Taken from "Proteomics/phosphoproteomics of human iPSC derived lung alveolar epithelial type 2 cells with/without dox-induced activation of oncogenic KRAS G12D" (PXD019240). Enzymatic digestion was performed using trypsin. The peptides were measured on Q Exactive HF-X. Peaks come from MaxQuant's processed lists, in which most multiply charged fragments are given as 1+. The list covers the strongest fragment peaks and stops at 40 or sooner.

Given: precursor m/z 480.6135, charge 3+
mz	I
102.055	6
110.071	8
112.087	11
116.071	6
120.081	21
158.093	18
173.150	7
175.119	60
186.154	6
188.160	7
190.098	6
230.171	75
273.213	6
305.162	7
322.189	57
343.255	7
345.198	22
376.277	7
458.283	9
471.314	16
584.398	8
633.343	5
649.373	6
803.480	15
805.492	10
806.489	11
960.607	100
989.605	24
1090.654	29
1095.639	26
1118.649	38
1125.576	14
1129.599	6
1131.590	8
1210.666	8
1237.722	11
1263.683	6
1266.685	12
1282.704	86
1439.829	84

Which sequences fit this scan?
[TMT6plex]-DLSSK[TMT6plex]EFR
Reliability: 99%
Other possibilities: none in contention

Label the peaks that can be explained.
102.055 (immonium E); 112.087 (immonium R-NH3); 120.081 (immonium F); 158.093 (y1-NH3); 175.119 (y1); 230.171 (whole tag); 305.162 (y2-NH3); 322.189 (y2); 345.198 (b1); 458.283 (b2); 989.605 (b5); 1090.654 (a6); 1095.639 (y7); 1118.649 (b6); 1439.829 (p)

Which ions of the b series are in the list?
b1, b2, b5 and b6.

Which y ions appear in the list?
y1, y2 and y7.